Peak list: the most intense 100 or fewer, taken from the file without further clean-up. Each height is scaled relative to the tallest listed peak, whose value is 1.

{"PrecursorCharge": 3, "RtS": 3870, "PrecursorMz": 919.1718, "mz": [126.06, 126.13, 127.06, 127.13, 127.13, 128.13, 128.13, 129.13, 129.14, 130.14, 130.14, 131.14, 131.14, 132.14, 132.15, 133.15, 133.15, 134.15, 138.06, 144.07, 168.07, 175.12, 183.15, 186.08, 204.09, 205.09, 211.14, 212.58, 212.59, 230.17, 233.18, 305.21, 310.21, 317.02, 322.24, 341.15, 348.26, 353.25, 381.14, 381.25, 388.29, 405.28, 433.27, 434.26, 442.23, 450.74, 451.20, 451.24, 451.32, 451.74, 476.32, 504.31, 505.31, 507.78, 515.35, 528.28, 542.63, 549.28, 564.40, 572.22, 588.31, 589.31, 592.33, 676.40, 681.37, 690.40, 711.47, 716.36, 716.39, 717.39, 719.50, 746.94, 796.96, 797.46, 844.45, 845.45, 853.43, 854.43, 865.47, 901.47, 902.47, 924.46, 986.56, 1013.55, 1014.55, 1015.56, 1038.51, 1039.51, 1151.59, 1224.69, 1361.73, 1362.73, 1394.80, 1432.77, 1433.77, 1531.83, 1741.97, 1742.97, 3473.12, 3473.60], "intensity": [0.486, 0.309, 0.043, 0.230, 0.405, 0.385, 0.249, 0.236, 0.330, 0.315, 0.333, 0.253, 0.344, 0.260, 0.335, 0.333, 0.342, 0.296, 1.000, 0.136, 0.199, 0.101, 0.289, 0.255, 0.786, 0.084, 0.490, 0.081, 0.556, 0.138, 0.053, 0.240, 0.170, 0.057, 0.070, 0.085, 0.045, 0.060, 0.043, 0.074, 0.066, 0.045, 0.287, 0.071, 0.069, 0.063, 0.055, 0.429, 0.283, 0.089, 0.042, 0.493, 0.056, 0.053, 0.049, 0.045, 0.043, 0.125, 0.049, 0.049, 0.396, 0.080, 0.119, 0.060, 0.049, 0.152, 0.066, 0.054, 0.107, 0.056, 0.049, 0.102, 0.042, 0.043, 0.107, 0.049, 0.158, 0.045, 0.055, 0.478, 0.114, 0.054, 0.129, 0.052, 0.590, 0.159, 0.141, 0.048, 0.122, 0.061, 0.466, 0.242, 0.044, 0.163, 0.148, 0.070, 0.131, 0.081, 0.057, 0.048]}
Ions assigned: 126.13 -> reporter ion, 127.13 -> reporter ion, 127.13 -> reporter ion, 128.13 -> reporter ion, 128.13 -> reporter ion, 129.13 -> reporter ion, 129.14 -> reporter ion, 130.14 -> reporter ion, 130.14 -> reporter ion, 131.14 -> reporter ion, 131.14 -> reporter ion, 132.14 -> reporter ion, 132.15 -> reporter ion, 133.15 -> reporter ion, 133.15 -> reporter ion, 134.15 -> reporter ion, 175.12 -> y1, 305.21 -> cleaved tag, 310.21 -> int PLV, 341.15 -> int PDQ, 381.25 -> int GLPL, 405.28 -> a1, 433.27 -> b1, 451.20 -> int NAHQ, 476.32 -> a2, 504.31 -> b2, 505.31 -> b2 13C, 588.31 -> y5, 589.31 -> y5 13C, 681.37 -> y12++, 716.36 -> y6, 716.39 -> b4, 717.39 -> b4 13C, 844.45 -> b5, 845.45 -> b5 13C, 853.43 -> y7, 854.43 -> y7 13C, 901.47 -> b6, 902.47 -> b6 13C, 924.46 -> y8, 986.56 -> a7, 1014.55 -> b7, 1015.56 -> b7 13C, 1038.51 -> y9, 1039.51 -> y9 13C, 1151.59 -> y10, 1224.69 -> b9, 1361.73 -> y12, 1362.73 -> y12 13C, 1394.80 -> b11, 1432.77 -> y13, 1433.77 -> y13 13C, 1531.83 -> y14, 1741.97 -> y16, 1742.97 -> y16 13C
Ranked matches:
- (tmtpro)-QAPDQGLPLVAPILNAHQPSTQR [probable]
Modified residues: a TMTpro tag on the N-terminus; Theoretical neutral mass: 2754.5102 Da; Error: -6.0 ppm; Share of listed intensity explained: 60%; Bond coverage: 16 of 22; Protein's organism: Rattus norvegicus; Neutral mass: 2754.494 Da; Order not fixed by the main ion series: P3-D4, P8-L9, P12-I13, P19-Q22

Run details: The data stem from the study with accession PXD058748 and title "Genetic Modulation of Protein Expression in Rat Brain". The sample material stems from Rattus norvegicus. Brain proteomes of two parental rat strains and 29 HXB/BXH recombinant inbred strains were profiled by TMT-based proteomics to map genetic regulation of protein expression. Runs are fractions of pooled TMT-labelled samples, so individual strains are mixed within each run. Sample details: material: whole brain. Enzyme: trypsin. Recorded with HCD fragmentation (instrument: Orbitrap Fusion).